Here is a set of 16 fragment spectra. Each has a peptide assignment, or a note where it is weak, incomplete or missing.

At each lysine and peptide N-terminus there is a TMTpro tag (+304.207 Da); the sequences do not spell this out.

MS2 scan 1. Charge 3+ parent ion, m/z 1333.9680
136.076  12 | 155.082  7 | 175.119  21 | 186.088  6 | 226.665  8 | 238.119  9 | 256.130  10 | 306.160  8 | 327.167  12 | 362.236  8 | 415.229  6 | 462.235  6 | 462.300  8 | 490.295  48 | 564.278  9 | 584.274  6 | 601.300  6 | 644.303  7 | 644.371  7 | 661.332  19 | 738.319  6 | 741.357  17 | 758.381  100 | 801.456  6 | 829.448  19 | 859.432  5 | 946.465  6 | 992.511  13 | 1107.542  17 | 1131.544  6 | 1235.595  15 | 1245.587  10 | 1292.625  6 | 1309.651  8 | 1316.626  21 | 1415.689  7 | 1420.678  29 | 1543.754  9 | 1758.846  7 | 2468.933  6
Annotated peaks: y1 +R 175.119, y4 +PYE 564.278, y5 +P 661.332, y6 +P 758.381, y7 +T 859.432, y8 +S 946.465, y10 +AN 1131.544, y11 +N 1245.587, y12 +A 1316.626, y13 +V 1415.689, y15 +GA 1543.754, y17 +SQ 1758.846, b1 +G 362.236, b2 +Q 490.295, b4 +PG 644.371, b6 +NA 829.448, b7 +Y 992.511, b8 +D 1107.542, b10 +GA 1235.595, b11 +G 1292.625, b12 +Q 1420.678, y5-NH3 644.303, y6-NH3 741.357, a2 462.300, a6 801.456, internal PG 155.082, internal NA 186.088, internal PSA-H2O 238.119, internal PSA 256.130, internal PSAA 327.167, internal PPPYE 584.274, immonium Y 136.076
Call: GQPGNAYDGAGQPSAAYLSMSQGAVANANSTPPPYER at M+1 (0.98)
Modified residues: only the fixed ones; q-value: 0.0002; Protein match: RNA-binding protein 14 (RBM14, Q96PK6); Residues the ladder does not order: P3-G4, N5-A6, G9-A10, P13-M20, S21-Q22, G23-A24, A28-N29, P34-E36

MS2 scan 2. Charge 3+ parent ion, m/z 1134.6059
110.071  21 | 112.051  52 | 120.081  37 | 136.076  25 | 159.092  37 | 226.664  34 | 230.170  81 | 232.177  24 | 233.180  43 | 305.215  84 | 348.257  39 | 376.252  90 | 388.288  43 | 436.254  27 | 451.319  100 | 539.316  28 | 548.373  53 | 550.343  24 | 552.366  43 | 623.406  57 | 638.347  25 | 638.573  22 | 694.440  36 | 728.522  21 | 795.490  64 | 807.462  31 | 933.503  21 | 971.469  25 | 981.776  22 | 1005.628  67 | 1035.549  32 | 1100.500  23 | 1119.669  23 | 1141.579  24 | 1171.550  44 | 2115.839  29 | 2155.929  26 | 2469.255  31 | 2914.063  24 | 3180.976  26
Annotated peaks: y1 +K 451.319, y2 +T 552.366, y3 +A 623.406, y4 +A 694.440, y5 +T 795.490, y7 +PL 1005.628, y8 +N 1119.669, b1 +A 376.252, b2 +Y 539.316, b6 971.469, b7 +E 1100.500, b8 +A 1171.550, b14^2+ 1141.579, a1 348.257, immonium Y 136.076, immonium W 159.092, tag ion 305.215
Call: AYTSEDEAWKSYLENPLTAATK at M+1 (0.99)
Modified residues: only the fixed ones; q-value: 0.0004; Protein match: Grainyhead-like protein 2 homolog (GRHL2, Q6ISB3); Residues the ladder does not order: T3-D6, W9-E14, P16-L17

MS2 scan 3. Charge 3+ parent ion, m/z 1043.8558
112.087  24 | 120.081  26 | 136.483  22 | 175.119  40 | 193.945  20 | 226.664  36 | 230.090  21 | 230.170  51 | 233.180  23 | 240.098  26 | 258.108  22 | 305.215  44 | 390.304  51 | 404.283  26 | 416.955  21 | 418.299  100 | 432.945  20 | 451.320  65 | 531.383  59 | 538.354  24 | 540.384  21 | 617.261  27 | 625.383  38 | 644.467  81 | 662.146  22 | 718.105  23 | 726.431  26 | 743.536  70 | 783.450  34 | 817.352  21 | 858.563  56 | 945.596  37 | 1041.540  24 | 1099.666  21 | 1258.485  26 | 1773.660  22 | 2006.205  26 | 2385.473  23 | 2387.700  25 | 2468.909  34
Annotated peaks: y1 +K 451.320, y2 +S 538.354, y3 +S 625.383, y4 +T 726.431, y5 +G 783.450, y7 +EE 1041.540, b1 +I 418.299, b2 +L 531.383, b3 +L 644.467, b4 +V 743.536, b5 +D 858.563, b6 +S 945.596, b8 +PG 1099.666, a1 390.304, internal EQ-H2O 240.098, internal EQ 258.108, tag ion 305.215
Call: ILLVDSPGMGNADDEQQEEGTSSK at M+1 (0.90) / ILLVDSPGMGN[Deamidated]ADDEQQEEGTSSK (0.05)
Modified residues: only the fixed ones; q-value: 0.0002; Protein match: General transcription factor 3C polypeptide 4 (GTF3C4, Q9UKN8); Residues the ladder does not order: P7-G8, M9-Q17

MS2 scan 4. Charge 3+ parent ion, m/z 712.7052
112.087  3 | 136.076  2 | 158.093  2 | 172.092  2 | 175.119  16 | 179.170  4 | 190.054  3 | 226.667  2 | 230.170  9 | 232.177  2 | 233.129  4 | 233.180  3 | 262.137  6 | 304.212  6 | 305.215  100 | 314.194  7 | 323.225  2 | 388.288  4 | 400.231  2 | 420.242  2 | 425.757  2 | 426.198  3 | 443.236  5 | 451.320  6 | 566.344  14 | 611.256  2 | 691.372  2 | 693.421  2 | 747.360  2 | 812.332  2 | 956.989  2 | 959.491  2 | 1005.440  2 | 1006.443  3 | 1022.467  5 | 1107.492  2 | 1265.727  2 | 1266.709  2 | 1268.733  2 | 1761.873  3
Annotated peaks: y1 +R 175.119, y4 +C[Trioxidation]ER 611.256, y6 +SN 812.332, y8 +PL 1022.467, y1-NH3 158.093, y2-NH3 314.194, y3-NH3 443.236, y8-NH3 1005.440, parent-CH4SO^3+ 691.372, immonium R-NH3 112.087, tag ion 305.215, y8-NH3 13C 1006.443
Call: M[Oxidation]KETPLSNC[Trioxidation]ERR (0.40) / another sequence or form (0.60)

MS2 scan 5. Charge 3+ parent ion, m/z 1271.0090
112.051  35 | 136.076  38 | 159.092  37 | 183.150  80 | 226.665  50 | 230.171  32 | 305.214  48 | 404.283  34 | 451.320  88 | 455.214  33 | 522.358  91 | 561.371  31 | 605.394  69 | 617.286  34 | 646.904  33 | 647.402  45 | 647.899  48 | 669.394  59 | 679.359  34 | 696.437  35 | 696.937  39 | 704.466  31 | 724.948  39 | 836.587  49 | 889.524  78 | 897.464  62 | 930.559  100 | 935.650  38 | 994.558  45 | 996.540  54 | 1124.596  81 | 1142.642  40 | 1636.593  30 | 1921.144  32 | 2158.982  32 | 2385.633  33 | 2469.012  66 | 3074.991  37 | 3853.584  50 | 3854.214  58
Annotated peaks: y1 +K 451.320, y2 +A 522.358, y3 +M[Oxidation] 669.394, y6 +PEV 994.558, b1 +V 404.283, b2 +K 836.587, b3 +V 935.650, b4^2+ +W 561.371, b6^2+ +GN 646.904, b7^2+ +V 696.437, b8^2+ +G 724.948, b11^2+ +TVE 889.524, y3-CH4SO 605.394, y4-CH4SO 704.466, y6-CH4SO 930.559, y8-CH4SO 1142.642, internal DPIE 455.214, immonium W 159.092, tag ion 305.214, b6^2+ 13C 647.402, b6^2+ 13C2 647.899, b7^2+ 13C 696.937
Call: VKVWGNVGTVEWADPIEDPDPEVM[Oxidation]AK at M+1 (0.90)
Modified residues: oxidation on M24; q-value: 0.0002; Protein match: Heterogeneous nuclear ribonucleoprotein Q (SYNCRIP, O60506); Residues the ladder does not order: G5-N6, T9-E11, W12-D20, P21-V23

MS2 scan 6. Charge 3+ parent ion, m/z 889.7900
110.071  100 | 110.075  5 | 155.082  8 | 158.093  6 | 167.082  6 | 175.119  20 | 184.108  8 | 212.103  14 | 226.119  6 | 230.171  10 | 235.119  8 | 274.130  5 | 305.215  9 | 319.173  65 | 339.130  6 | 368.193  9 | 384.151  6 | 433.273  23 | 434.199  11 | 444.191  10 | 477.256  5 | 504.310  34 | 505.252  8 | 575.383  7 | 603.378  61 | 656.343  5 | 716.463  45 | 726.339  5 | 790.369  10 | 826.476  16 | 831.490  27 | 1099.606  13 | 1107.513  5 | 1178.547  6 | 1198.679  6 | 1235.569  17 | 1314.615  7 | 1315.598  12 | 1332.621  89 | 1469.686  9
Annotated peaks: y1 +R 175.119, y3 +GS 319.173, y4 +D 434.199, y7 +INE 790.369, y10 +SMV 1107.513, y11 +A 1178.547, y12 +G 1235.569, y13 +P 1332.621, y14 +H 1469.686, b1 +Q 433.273, b2 +A 504.310, b3 +V 603.378, b4 +I 716.463, b5 +N[Deamidated] 831.490, b8 +GPN 1099.606, b9 +V 1198.679, y1-NH3 158.093, y13-H2O 1314.615, y13-NH3 1315.598, y14-H2O^2+ 726.339, a3 575.383, internal GP 155.082, internal PN-CO 184.108, internal PN 212.103, internal PGA 226.119, internal HP 235.119, internal GPNV 368.193, internal N[Deamidated]GPN 384.151, internal PGASM 444.191, immonium H 110.071, tag ion 305.215
Call: QAVIN[Deamidated]GPNVHPGASMVINEDGSR (0.98)
Modified residues: deamidation on N5; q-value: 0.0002; Protein match: DNA-directed RNA polymerase I subunit RPA1 (POLR1A, O95602); Residues the ladder does not order: G6-N8, S14-V16, I17-E19, G21-S22

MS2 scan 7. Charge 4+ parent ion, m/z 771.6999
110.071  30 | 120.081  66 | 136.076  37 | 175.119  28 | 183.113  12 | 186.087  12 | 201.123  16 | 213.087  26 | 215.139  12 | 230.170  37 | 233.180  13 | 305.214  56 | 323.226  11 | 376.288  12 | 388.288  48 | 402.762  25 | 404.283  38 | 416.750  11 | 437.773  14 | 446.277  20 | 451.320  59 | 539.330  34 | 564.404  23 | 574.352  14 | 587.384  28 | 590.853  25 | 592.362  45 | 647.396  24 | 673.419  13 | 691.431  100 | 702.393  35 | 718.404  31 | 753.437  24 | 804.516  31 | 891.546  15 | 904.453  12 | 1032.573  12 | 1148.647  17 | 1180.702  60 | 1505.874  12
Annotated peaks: y1 +R 175.119, y7 1180.702, y7^2+ 590.853, y8^2+ +I 647.396, y10 +PD 1505.874, y10^2+ 753.437, b3 +SLS 592.362, b4 +V 691.431, b5 +L 804.516, b6 +S 891.546, b3-H2O 574.352, b4-H2O 673.419, b9-H2O 1148.647, internal LS-H2O 183.113, internal AN 186.087, internal LS 201.123, internal PD 213.087, internal TI 215.139, immonium Y 136.076, tag ion 305.214
Call: SLSVLSSSTIIANPDIPEAYKLR at M+1 (0.85) / another sequence or form (0.15)
Modified residues: only the fixed ones; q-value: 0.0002; Protein match: Replication protein A 70 kDa DNA-binding subunit (RPA1, P27694); Residues the ladder does not order: S1-S3, S7-N13, P14-D15, P17-L22

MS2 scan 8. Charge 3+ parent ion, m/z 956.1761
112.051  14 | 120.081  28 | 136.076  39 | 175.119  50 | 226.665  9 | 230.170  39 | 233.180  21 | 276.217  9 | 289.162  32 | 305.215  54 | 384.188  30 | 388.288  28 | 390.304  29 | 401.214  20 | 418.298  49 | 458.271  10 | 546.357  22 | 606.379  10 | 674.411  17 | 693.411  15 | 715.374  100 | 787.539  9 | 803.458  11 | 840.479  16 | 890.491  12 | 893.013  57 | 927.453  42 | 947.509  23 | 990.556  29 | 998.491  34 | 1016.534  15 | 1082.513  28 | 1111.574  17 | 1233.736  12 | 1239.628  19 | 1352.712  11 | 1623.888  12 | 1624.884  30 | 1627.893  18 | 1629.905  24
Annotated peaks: y1 +R 175.119, y3 +PE 401.214, y7 715.374, y9 +PD 927.453, y10 +A 998.491, y11 +I 1111.574, y12 +Q 1239.628, y13 +I 1352.712, y14^2+ +K 893.013, b1 +I 418.298, b2 +Q 546.357, b3 +Q 674.411, b4 +E 803.458, b5 +S 890.491, b6 +G 947.509, b7 +C[Dioxidation] 1082.513, b9 +KI 1627.893, y3-NH3 384.188, a1 390.304, internal KIQI 787.539, tag ion 305.215
Call: IQQESGC[Dioxidation]KIQIAPDSGGLPER (0.90)
Modified residues: dioxidation on C7; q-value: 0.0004; Protein match: Far upstream element-binding protein 1 (FUBP1, Q96AE4); Residues the ladder does not order: P13-D14, S15-L18, P19-E20

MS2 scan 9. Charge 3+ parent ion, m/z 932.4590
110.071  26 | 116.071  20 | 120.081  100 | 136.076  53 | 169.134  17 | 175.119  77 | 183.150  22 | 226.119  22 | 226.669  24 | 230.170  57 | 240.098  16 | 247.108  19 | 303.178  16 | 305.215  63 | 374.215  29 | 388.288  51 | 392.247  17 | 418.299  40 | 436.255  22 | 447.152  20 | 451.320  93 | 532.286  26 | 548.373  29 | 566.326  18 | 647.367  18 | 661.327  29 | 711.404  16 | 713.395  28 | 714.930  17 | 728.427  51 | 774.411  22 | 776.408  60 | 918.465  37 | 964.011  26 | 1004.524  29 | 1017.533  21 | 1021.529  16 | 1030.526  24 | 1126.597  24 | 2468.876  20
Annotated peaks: y1 +R 175.119, y2 +Q 303.178, y4 +TQ 532.286, y5 +E 661.327, y6 +I 774.411, y8 +QQ 1030.526, b1 +I 418.299, b3 +NN[Deamidated] 647.367, b4 +E 776.408, b6 +ID 1004.524, tag ion 305.215
Call: INN[Deamidated]EIDQLM[Oxidation]NQMQQIETQQR (0.45) / IN[Deamidated]NEIDQLM[Oxidation]NQMQQIETQQR (0.25) / IN[Deamidated]NEIDQLMNQM[Oxidation]QQIETQQR (0.25)
Protein match: Structural maintenance of chromosomes protein 3 (SMC3, Q9UQE7)

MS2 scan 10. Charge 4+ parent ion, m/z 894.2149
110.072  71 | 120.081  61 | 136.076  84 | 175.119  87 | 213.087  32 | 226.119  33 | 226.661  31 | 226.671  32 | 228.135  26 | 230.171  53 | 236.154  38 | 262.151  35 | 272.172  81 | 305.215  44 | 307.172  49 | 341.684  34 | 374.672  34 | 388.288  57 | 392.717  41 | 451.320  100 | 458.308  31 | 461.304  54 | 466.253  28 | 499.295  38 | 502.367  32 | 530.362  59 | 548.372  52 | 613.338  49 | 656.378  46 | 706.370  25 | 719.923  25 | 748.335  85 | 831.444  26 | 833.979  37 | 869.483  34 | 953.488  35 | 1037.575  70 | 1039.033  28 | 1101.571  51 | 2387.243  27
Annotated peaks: y1 +R 175.119, y2 +P 272.172, y8 953.488, b7^2+ 719.923, b9^2+ +VE 833.979, immonium F 120.081, tag ion 305.215
Call: LTEKQTEVETVM[Oxidation]SEVSGFPMPQLDPR at M+1 (0.60) / another sequence or form (0.40)

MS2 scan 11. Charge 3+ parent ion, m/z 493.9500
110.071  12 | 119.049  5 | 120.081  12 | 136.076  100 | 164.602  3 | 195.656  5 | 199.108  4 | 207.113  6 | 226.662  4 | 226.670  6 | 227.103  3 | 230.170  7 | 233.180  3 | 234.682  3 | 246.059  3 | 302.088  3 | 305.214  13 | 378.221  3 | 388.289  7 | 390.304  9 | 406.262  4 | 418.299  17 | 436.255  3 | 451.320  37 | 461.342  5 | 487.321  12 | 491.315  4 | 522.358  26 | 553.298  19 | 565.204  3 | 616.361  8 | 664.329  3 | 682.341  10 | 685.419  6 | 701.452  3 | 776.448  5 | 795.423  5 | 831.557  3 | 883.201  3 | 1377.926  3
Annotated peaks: y1 +K 451.320, y2 +A 522.358, y3 +Y 685.419, b1 +I 418.299, b2 +C[Dioxidation] 553.298, b3 +E 682.341, b4 +L 795.423, b3-H2O 664.329, a1 390.304, immonium Y 136.076, tag ion 305.214
Call: IC[Dioxidation]ELYAK (0.85) / another sequence or form (0.15)
Modified residues: dioxidation on C2; Residues the ladder does not order: none

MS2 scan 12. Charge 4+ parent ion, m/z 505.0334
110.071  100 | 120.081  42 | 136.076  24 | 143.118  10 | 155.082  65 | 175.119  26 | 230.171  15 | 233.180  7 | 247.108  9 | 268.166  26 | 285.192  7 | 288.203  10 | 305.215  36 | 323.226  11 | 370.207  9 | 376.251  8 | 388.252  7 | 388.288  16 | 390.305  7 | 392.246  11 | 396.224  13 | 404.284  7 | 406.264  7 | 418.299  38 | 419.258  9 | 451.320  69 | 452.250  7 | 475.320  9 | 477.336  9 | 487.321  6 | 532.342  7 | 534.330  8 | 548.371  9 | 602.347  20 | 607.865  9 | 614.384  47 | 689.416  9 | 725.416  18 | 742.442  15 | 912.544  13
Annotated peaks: none made
Call: no reliable match

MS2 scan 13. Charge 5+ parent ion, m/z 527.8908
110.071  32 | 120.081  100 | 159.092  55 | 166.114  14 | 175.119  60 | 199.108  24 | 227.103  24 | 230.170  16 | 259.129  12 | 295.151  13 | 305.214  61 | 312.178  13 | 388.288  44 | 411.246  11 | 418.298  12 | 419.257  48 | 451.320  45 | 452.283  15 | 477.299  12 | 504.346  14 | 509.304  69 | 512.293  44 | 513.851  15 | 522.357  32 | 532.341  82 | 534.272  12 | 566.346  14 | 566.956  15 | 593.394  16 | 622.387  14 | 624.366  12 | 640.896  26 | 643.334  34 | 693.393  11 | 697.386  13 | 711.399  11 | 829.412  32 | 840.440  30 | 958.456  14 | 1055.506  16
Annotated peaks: y1 +R 175.119, y2^2+ +R 166.114, y14^3+ 534.272, b1 +N 419.257, b2 +L 532.341, a2 504.346, tag ion 305.214
Call: NLPLPPPPPPRGGDLMAYDRR at M+2 (0.65) / another sequence or form (0.35)

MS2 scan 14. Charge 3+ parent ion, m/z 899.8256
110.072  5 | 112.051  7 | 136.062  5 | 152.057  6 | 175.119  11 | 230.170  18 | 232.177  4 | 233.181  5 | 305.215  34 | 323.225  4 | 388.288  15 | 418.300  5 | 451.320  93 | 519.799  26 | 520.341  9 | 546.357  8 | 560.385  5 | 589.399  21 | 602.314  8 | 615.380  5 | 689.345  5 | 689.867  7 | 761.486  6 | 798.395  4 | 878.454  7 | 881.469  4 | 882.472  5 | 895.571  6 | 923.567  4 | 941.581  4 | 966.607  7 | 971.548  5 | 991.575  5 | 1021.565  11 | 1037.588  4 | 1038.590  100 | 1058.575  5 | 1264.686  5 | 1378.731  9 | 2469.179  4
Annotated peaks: y1 +K 451.320, y2 +C[Trioxidation] 602.314, y3 +S 689.345, b2 +VR 560.385, b5 +YSL 923.567, b6 +D 1038.590, b6^2+ 519.799, b8 +PE 1264.686, b9 +N 1378.731, b9^2+ 689.867, b6-NH3 1021.565, a5 895.571, internal KS 520.341, internal PENPTK 971.548, tag ion 305.215
Call: VRYSLDPENPTKSC[Trioxidation]K (0.90)
Modified residues: trioxidation on C14; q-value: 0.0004; Protein match: Large ribosomal subunit protein uL22 (RPL17, P18621); Residues the ladder does not order: V1-R2, Y3-L5, P7-E8, P10-K12

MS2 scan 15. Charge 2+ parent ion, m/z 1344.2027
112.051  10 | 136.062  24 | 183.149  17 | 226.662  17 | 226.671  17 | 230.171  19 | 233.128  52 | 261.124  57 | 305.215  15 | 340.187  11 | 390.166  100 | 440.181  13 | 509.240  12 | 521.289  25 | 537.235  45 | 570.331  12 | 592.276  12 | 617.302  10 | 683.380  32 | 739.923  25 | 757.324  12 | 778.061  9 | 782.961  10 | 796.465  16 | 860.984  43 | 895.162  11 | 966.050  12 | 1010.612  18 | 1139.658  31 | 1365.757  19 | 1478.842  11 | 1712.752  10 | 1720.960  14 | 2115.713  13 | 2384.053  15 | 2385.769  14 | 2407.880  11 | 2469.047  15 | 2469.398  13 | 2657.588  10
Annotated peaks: y6 757.324, b2 +TN[Deamidated] 521.289, b4 +GK 1010.612, b5 +E 1139.658, b7 +PE 1365.757, b8 +L 1478.842, b9^2+ +L 796.465, b10 +E 1720.960, b10^2+ 860.984, b12^2+ +PI 966.050, internal PEL 340.187, internal PYE 390.166, internal YEF 440.181, internal PYEF 537.235, tag ion 305.215
Call: TN[Deamidated]GKEPELLEPIPYEFMA (0.90)
Modified residues: deamidation on N2; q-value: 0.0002; Protein match: Large ribosomal subunit protein eL21 (RPL21, P46778); Residues the ladder does not order: T1-N2, G3-K4, P6-E7, P11-I12, P13-A18

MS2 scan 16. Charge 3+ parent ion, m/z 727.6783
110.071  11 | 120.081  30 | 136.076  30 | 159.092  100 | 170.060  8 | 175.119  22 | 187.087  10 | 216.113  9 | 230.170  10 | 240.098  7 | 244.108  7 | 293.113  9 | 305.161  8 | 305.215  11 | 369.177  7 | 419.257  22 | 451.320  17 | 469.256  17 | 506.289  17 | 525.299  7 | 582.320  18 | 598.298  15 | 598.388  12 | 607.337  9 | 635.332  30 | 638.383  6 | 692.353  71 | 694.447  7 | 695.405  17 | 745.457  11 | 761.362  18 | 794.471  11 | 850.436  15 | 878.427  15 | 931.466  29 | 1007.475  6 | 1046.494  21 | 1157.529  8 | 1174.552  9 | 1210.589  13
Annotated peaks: y1 +R 175.119, y3 +FF 469.256, y4 +E 598.298, y5 +Y 761.362, y7 +GL 931.466, y8 +N[Deamidated] 1046.494, y9 +Q 1174.552, b1 +N 419.257, b2 +S 506.289, b3 +E 635.332, b4 +G 692.353, b5 +W 878.427, b6 +E 1007.475, y2-NH3 305.161, y9-NH3 1157.529, a3 607.337, a5 850.436, internal GW-CO 216.113, internal GW 244.108, internal YE 293.113, immonium F 120.081, immonium Y 136.076, immonium W 159.092, tag ion 305.215
Call: NSEGWEQN[Deamidated]GLYEFFR (0.99)
Modified residues: deamidation on N8; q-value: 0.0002; Protein match: Calcium homeostasis endoplasmic reticulum protein (CHERP, Q8IWX8); Residues the ladder does not order: G9-L10

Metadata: Source organism: Homo sapiens. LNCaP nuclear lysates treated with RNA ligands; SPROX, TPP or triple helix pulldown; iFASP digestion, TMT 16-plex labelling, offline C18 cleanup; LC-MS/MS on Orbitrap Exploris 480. Recorded for this sample: strain: LNCaP; material: nuclear lysate. The proteins had been digested by trypsin. The fragmentation method was HCD, and the measurements were made on Orbitrap Exploris 480.